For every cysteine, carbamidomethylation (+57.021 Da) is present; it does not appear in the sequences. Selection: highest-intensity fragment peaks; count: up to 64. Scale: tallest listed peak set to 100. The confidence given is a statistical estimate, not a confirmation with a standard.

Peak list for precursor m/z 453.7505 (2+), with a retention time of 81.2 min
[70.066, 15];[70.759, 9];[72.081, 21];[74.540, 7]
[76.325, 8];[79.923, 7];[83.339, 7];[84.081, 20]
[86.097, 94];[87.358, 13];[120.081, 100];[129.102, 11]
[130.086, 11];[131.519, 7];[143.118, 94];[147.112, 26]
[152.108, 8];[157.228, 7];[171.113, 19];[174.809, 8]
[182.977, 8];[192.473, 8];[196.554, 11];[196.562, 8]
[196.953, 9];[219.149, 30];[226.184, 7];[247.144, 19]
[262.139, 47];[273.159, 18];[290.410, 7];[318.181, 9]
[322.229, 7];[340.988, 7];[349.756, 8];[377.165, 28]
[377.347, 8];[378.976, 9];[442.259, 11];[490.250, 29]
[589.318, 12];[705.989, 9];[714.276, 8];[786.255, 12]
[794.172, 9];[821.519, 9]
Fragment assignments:
| m/z | ion |
|---|---|
| 147.112 | y1 |
| 262.139 | y2 |
| 377.165 | y3 |
| 490.250 | y4 |
| 589.318 | y5 |
| 171.113 | b2 |
| 318.181 | b3 |
| 129.102 | y1-H2O |
| 130.086 | y1-NH3 |
| 143.118 | a2 |
| 219.149 | internal-FV-CO |
| 247.144 | internal-FV |
| 72.081 | V immonium |
| 84.081 | K-NH3 immonium |
| 86.097 | L/I immonium |
| 120.081 | F immonium |
Interpretation: GLFVIDDK
Match confidence: 99%
Calculated monoisotopic mass: 905.4858 Da; Precursor mass error: +0.7 ppm; Share of listed intensity explained: 68%; Backbone bonds with an ion: 6 of 7; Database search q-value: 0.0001; Protein's organism: Sparus aurata; Order taken from the database: G1-L2

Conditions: The sample was sourced from Sparus aurata. Experimental condition: material: liver; trial: overcrowding; time: 54 days. Protease: trypsin. Note that the instrument was Q Exactive.